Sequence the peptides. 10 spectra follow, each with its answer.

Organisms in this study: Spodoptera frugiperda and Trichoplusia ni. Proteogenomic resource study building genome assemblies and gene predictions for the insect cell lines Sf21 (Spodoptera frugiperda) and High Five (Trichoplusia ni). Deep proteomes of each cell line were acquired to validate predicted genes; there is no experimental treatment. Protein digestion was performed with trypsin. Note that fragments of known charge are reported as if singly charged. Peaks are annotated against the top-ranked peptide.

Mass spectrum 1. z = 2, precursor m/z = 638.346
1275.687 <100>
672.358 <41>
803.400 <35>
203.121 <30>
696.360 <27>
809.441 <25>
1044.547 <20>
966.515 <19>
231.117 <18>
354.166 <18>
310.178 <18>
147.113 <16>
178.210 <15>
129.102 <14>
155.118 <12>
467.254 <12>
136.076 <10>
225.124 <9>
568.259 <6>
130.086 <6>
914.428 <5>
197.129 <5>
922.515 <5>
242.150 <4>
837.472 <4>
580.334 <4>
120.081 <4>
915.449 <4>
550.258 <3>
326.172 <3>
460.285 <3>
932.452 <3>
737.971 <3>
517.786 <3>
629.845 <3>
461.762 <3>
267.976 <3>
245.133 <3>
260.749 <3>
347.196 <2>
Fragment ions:
129.10 → y1-H2O
130.09 → y1-NH3
136.08 → imm(Y)
147.11 → y1
197.13 → a2
225.12 → b2
310.18 → y2
326.17 → a3
354.17 → b3
461.76 → y7 2+
467.25 → b4
550.26 → y4-H2O
568.26 → y4
580.33 → b5
696.36 → y5
809.44 → y6
837.47 → b7
922.52 → y7
966.52 → b8
1275.69 → precursor
Top hit: [Gln->pyro-Glu]-QLELLKEEYK (confidence 99%)
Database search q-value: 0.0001

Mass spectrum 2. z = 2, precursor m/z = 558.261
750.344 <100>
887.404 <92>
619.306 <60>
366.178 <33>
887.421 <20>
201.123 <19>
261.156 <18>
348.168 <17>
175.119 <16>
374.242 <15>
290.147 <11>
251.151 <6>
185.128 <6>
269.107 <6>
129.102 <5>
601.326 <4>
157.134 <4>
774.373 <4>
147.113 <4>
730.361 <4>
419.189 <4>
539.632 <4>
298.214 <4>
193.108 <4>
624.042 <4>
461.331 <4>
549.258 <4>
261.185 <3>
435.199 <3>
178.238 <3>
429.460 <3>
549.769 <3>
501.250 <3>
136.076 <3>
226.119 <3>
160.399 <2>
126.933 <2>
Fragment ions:
175.12 → y1
201.12 → a2
251.15 → LH internal
269.11 → HM internal
290.15 → y2
348.17 → b3-H2O
366.18 → b3
419.19 → y3
435.20 → y7-H2O 2+
549.26 → precursor-H2O 2+
619.31 → y5
750.34 → y6
887.40 → y7
Top hit: DLHMSLEDR (confidence 99%)
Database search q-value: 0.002
Organism: Trichoplusia ni

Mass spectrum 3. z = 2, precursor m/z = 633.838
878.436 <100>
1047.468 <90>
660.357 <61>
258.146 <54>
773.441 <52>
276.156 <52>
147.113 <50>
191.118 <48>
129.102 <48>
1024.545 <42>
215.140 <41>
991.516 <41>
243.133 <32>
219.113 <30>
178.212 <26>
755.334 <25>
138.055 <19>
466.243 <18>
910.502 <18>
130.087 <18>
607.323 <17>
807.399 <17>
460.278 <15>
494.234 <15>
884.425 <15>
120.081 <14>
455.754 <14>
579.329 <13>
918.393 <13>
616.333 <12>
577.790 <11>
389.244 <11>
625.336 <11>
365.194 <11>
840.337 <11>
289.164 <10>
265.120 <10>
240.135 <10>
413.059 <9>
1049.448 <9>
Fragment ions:
129.10 → y1-H2O
130.09 → y1-NH3
147.11 → y1
215.14 → a2
243.13 → b2
258.15 → y2-H2O
276.16 → y2
365.19 → NHL internal
389.24 → y3
455.75 → y8 2+
460.28 → y4
466.24 → a4
494.23 → b4
579.33 → a5
607.32 → b5
660.36 → y6
773.44 → y7
807.40 → b7
878.44 → b8
910.50 → y8
991.52 → b9
1024.55 → y9
Top hit: LENHLAEAIEK (confidence 99%)
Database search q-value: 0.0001

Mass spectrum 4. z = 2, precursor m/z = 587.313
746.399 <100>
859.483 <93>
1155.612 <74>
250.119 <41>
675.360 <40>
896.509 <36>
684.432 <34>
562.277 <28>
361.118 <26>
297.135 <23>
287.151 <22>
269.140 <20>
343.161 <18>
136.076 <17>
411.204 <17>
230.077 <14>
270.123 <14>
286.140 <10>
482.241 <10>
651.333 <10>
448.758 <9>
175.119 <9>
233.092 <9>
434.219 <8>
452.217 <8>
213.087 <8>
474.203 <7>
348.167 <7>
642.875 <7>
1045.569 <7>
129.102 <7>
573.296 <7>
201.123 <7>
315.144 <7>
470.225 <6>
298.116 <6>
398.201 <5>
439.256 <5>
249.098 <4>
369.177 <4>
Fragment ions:
175.12 → y1
287.15 → a2
297.14 → b2-H2O
298.12 → b2-NH3
315.14 → b2
411.20 → b3-NH3
434.22 → y3
482.24 → b4-NH3
562.28 → y4
675.36 → y5
746.40 → y6
859.48 → y7
1045.57 → y8
Top hit: QWIALQQMR (confidence 99%)
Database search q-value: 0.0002

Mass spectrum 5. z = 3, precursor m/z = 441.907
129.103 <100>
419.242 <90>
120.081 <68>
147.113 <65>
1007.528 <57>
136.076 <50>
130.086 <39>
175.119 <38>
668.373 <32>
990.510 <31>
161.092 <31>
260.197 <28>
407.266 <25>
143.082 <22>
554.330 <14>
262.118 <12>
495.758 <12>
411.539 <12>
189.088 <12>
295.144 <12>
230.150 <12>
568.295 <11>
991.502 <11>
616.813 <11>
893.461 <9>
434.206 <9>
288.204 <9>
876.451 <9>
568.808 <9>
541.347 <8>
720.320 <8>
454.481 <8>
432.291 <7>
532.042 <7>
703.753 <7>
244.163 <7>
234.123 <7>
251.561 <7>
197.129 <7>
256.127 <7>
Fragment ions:
120.08 → imm(F)
129.10 → y1-H2O
130.09 → y1-NH3
147.11 → y1
161.09 → a2
189.09 → b2
230.15 → TK internal
234.12 → NF-CO internal
256.13 → b5-NH3 2+
260.20 → y2
262.12 → NF internal
295.14 → FF internal
407.27 → y3
495.76 → y8-NH3 2+
554.33 → y4
668.37 → y5
893.46 → y7-NH3
990.51 → y8-NH3
1007.53 → y8
Top hit: STKPNQNFFIK (confidence 99%)
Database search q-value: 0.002
Organism: Trichoplusia ni

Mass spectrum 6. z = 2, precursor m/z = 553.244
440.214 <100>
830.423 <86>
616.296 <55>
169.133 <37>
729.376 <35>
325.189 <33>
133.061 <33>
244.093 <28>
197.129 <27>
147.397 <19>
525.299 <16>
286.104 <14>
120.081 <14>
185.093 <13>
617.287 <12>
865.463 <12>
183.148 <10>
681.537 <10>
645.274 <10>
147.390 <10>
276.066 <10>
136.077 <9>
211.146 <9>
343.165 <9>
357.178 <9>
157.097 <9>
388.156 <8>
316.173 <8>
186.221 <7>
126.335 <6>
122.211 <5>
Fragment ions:
120.08 → imm(F)
136.08 → imm(Y)
276.07 → b2
616.30 → y4
729.38 → y5
830.42 → y6
Top hit: DC[Carbamidomethyl]TIFYMR (confidence 90%)
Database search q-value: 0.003

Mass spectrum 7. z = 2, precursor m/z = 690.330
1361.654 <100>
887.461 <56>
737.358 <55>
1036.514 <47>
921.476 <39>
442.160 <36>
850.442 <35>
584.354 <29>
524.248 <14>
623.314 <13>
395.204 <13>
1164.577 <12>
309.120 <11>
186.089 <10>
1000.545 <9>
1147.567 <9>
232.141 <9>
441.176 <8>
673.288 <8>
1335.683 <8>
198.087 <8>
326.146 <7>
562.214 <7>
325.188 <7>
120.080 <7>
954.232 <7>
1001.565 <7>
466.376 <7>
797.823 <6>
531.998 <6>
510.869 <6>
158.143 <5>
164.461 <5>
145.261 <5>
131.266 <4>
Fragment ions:
198.09 → b2-H2O
232.14 → y2
326.15 → b3-H2O
395.20 → y3
441.18 → b4-H2O
442.16 → b4-NH3
524.25 → y4
623.31 → y5
737.36 → y6
850.44 → y7
921.48 → y8
1036.51 → y9
1164.58 → y10
Top hit: QSQDALNVEYGR (confidence 99%)
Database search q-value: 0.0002
Organism: Trichoplusia ni

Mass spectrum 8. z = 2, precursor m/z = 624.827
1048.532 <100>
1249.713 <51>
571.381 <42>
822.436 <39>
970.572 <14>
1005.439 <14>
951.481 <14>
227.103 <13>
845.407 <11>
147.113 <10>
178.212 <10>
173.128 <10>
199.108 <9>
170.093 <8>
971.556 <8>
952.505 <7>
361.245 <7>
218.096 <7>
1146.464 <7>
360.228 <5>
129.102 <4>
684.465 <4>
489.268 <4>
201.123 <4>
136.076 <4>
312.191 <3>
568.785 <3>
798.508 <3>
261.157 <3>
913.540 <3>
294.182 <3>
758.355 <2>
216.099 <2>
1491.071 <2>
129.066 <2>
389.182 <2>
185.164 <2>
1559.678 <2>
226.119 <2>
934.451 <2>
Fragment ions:
129.10 → y1-H2O
136.08 → imm(Y)
147.11 → y1
173.13 → a2
199.11 → PE-CO internal
201.12 → b2
227.10 → PE internal
261.16 → y2
360.23 → y3
489.27 → y4
822.44 → y7
934.45 → y8-NH3
951.48 → y8
1048.53 → y9
Top hit: LSPEGYLEVNK (confidence 99%)
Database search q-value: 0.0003

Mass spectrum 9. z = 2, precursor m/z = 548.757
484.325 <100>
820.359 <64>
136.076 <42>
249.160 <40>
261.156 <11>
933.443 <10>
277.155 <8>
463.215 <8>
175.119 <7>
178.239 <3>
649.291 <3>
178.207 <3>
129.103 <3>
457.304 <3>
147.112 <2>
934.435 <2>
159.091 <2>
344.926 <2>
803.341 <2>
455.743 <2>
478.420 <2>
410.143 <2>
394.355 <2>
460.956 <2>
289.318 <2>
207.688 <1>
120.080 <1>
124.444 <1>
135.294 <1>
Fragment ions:
129.10 → y1-H2O
136.08 → imm(Y)
147.11 → y1
159.09 → imm(W)
249.16 → a2
261.16 → y2
277.16 → b2
463.22 → y4
649.29 → y5
820.36 → y7
933.44 → y8
Top hit: YLGNWSDNK (confidence 99%)
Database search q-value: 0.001

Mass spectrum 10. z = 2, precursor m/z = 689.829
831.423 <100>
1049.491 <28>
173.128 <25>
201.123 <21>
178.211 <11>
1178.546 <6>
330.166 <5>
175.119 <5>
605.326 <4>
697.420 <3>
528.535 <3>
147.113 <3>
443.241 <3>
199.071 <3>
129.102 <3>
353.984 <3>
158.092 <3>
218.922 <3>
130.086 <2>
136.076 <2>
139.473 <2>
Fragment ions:
158.09 → y1-NH3
173.13 → a2
175.12 → y1
201.12 → b2
330.17 → b3
605.33 → y5
831.42 → y7
1049.49 → y9
1178.55 → y10
Top hit: SLESMPETSLER (confidence 90%)
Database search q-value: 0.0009
Organism: Trichoplusia ni